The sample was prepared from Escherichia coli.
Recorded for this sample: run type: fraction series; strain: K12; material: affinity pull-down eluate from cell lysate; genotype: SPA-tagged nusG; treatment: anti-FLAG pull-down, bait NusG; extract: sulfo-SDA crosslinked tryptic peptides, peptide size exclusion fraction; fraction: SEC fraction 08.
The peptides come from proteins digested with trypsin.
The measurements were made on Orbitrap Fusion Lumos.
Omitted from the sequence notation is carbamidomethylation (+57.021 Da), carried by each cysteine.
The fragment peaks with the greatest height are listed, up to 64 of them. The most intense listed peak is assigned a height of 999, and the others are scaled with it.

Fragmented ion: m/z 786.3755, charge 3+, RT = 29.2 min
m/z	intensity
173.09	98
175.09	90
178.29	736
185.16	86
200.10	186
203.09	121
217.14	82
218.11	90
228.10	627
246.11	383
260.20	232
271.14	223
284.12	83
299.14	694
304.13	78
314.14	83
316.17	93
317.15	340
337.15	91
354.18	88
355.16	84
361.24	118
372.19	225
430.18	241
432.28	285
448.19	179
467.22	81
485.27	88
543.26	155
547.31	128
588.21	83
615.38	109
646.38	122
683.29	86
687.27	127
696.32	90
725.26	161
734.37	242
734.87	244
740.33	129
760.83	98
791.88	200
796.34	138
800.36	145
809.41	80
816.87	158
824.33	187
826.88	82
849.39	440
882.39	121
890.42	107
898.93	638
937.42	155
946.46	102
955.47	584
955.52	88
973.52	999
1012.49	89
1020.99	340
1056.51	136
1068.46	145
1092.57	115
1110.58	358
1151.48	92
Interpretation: SGTAMLVDDYGHHPTEVDATIK, 99%
Error: +1.8 ppm; Intensity explained: 65%; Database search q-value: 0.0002; Source protein: UDP-N-acetylmuramate--L-alanine ligase (murC, P65471); Measured neutral mass: 2356.105 Da; Residues the ladder does not order: S1-T3, Y10-H12, P14-E16, I21-K22
Marked peaks: 260.20 [y2] | 361.24 [y3] | 432.28 [y4] | 547.31 [y5] | 646.38 [y6] | 973.52 [y9] | 1110.58 [y10] | 734.37 [y13 2+] | 791.88 [y14 2+] | 849.39 [y15 2+] | 898.93 [y16 2+] | 955.47 [y17 2+] | 1020.99 [y18 2+] | 1056.51 [y19 2+] | 246.11 [b3] | 317.15 [b4] | 448.19 [b5] | 955.52 [y9-H2O] | 1092.57 [y10-H2O] | 946.46 [y17-H2O 2+] | 228.10 [b3-H2O] | 299.14 [b4-H2O] | 430.18 [b5-H2O] | 543.26 [b6-H2O] | 218.11 [a3] | 173.09 [internal TA] | 175.09 [internal AM-CO] | 203.09 [internal AM] | 304.13 [internal TAM] | 316.17 [internal AML] | 734.87 [y13 2+ 13C]